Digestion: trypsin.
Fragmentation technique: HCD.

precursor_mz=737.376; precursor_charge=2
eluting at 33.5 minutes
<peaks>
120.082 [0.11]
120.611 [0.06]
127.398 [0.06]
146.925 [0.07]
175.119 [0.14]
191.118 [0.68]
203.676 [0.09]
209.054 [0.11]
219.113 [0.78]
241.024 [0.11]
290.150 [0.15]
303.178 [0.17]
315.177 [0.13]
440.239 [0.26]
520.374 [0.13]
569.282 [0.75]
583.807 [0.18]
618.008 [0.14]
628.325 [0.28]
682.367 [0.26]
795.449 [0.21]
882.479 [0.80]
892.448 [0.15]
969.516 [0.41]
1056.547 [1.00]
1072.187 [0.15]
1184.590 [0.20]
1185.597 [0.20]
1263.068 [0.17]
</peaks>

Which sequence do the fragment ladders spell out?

Precursor m/z 737.376 at 2+ works out to 1472.737 Da neutral mass.

In the y series, reading runs from the C-terminus and begins at water plus a proton (19.018):
y1 175.119: +156.101 = R
y2 303.178: +128.059 = Q
y3 440.239: +137.061 = H
y4 569.282: +129.043 = E
y5 682.367: +113.085 = L/I
y6 795.449: +113.082 = L/I
y7 882.479: +87.030 = S
y8 969.516: +87.037 = S
y9 1056.547: +87.031 = S
y10 1184.590: +128.043 = Q
What remains between the final y ion and the whole peptide (MH+)? 289.15 = a stretch of undetermined residues

b fragments, read from the N-terminus, starting with one proton (1.007):
b2 219.113: +218.106 = a gap that fits A + F (order open)
b3 290.150: +71.037 = A

Sequence with mass gaps: <gap 218.106>AQSSSLLEHQR. Mass does not tell L from I, so L stands for either.

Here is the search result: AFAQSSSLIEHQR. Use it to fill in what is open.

218.106 Da is AF, whose residues add up to 218.106.
The whole peptide comes to 1472.737 Da, against 1472.737 measured.

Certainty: confident, 99%
Labelled peaks: y9 (1056.55), y7 (882.48), b2 (219.11), y4 (569.28), a2 (191.12), y8 (969.52), y11(2+) (628.33), y3 (440.24), y5 (682.37), y6 (795.45), y10 M+1 (1185.60), y10 (1184.59), y10-H2O(2+) (583.81), y2 (303.18), b3 (290.15), y1 (175.12), Imm-F (120.08)